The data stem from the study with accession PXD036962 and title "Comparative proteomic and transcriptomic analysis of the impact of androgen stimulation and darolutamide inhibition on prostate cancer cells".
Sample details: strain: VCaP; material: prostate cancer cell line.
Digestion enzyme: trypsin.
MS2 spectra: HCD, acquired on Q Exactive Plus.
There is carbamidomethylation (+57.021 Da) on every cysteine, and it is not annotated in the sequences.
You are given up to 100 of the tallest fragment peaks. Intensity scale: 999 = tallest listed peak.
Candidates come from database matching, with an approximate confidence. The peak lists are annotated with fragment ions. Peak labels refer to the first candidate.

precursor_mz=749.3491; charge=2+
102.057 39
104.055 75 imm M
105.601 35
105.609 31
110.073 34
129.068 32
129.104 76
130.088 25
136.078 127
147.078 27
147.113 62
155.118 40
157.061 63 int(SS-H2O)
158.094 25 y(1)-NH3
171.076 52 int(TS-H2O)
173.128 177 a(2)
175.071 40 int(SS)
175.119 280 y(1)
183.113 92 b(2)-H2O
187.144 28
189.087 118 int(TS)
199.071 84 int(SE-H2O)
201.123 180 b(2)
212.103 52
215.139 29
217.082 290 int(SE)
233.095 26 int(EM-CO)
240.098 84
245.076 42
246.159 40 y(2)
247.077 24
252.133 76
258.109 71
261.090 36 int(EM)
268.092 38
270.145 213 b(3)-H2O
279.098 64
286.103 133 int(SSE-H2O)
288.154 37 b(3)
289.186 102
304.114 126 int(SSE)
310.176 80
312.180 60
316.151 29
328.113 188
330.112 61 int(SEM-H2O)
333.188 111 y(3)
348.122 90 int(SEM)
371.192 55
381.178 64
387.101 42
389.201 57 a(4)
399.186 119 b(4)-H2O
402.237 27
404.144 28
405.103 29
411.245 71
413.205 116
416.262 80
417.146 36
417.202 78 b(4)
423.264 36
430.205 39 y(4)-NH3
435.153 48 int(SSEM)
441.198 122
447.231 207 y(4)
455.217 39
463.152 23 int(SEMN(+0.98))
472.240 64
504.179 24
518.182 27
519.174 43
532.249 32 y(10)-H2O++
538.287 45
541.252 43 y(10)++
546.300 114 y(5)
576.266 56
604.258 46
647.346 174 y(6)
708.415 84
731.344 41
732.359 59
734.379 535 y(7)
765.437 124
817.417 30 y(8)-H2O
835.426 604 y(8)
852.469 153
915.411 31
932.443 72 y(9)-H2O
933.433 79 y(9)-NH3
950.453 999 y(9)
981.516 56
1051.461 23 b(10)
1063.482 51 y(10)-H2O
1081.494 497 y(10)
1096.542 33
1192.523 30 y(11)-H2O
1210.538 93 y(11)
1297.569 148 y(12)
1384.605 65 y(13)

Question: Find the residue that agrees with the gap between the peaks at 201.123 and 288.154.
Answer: The observed gap, 87.031, agrees with the residue mass of serine (S), 87.032.

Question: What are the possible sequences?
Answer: LSSEMN(+0.98)TSTVNSAR, 0.99

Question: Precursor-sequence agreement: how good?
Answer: The m/z calculates to 749.3461, so the error is +4.0 ppm.

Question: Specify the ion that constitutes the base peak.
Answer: The ion y(9) gives the peak at m/z 950.453; it corresponds to the last 9 residues (NTSTVNSAR), charge 1+.

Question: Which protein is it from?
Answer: Lamin-B1 (LMNB1, P20700), residues 277 to 290.